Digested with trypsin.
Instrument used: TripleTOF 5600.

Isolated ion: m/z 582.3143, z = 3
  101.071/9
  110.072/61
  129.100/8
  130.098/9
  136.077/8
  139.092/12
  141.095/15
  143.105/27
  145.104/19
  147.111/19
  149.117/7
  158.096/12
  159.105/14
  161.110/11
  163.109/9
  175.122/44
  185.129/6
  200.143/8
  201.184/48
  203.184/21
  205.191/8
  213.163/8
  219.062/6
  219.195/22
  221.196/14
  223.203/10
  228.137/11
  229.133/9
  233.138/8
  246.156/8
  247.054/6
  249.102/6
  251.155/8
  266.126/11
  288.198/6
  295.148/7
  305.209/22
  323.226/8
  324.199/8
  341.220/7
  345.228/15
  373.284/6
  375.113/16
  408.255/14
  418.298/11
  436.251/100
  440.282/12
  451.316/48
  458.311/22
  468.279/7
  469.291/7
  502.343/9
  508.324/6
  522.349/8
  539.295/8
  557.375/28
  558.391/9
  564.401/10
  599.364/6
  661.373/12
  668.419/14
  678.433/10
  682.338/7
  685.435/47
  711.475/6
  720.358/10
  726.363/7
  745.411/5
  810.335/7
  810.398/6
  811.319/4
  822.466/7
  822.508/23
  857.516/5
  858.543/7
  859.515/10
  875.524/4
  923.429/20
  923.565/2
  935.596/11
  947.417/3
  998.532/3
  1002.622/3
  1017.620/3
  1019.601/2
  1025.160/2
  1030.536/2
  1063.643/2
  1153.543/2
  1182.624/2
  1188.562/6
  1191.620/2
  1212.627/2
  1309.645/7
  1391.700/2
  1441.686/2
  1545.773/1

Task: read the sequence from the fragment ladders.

Neutral precursor mass: 1743.921 Da, from m/z 582.3143 at charge 3+.

y ladder from the C-terminus, baseline water + proton = 19.018:
y1 175.122: +156.104 = R
y2 246.156: +71.034 = A
y3 345.228: +99.072 = V
y4 458.311: +113.083 = L/I
y5 557.375: +99.064 = V
y6 685.435: +128.060 = Q
y7 822.508: +137.073 = H
y8 935.596: +113.088 = L/I
y9 1063.643: +128.047 = Q
y10 1212.627: +148.984 = C(+45.99)
Remaining mass between the last y ion and MH+: 532.30 = possibly D + L/I, or E + V, or M + P, or N + N, after taking off the terminal +304.21 (order not shown)

b ions in order from the N-terminus, measured from a proton (1.007):
b1 436.251: +435.244 = M with the terminal +304.21
b? 923.429: +487.178 = a gap (residues unknown)
b? 1188.562: +265.133 = possibly H + Q (order not shown)

Joining the ladders at b 436.251 and y 1212.627: 97.06 = P

Match = (+304.21)-MPC(+45.99)QLHQVIVAR, mass (calc.) = 1743.925 Da. The ladders do not distinguish L from I.

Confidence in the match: confident
Marked peaks: 101.071 Q immonium; 110.072 H immonium; 175.122 y1+; 229.133 y2-NH3+; 246.156 y2+; 341.220 int. QVI; 345.228 y3+; 375.113 int. PC(+45.99)Q; 408.255 a1+; 436.251 b1+; 458.311 y4+; 557.375 y5+; 668.419 y6-NH3+; 685.435 y6+; 822.508 y7+; 923.429 b5+; 935.596 y8+; 1063.643 y9+; 1188.562 b7+; 1212.627 y10+